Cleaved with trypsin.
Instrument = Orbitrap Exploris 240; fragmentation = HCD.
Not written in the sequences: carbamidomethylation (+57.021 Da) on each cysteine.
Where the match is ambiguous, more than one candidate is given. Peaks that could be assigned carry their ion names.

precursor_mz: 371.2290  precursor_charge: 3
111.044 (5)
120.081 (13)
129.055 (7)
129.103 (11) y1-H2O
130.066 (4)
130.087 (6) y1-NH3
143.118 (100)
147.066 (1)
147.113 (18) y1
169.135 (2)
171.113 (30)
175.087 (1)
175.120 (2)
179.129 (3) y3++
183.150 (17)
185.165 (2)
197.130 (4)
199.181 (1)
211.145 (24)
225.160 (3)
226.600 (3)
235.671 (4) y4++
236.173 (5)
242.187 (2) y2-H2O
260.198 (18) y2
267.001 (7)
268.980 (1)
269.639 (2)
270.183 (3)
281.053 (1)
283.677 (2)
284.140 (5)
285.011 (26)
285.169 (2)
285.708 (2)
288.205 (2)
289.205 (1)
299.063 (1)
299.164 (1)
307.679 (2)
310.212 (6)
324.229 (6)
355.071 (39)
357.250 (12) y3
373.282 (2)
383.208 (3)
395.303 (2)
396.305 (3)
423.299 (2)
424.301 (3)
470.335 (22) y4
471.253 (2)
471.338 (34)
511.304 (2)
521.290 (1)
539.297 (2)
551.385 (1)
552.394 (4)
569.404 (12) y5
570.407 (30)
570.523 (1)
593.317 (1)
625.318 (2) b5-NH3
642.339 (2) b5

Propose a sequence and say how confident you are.
* MKPWVIPIK | very high

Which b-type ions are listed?
b5.

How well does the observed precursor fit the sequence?
Calc. m/z 371.2281, error +2.5 ppm.

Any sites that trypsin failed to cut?
It has none.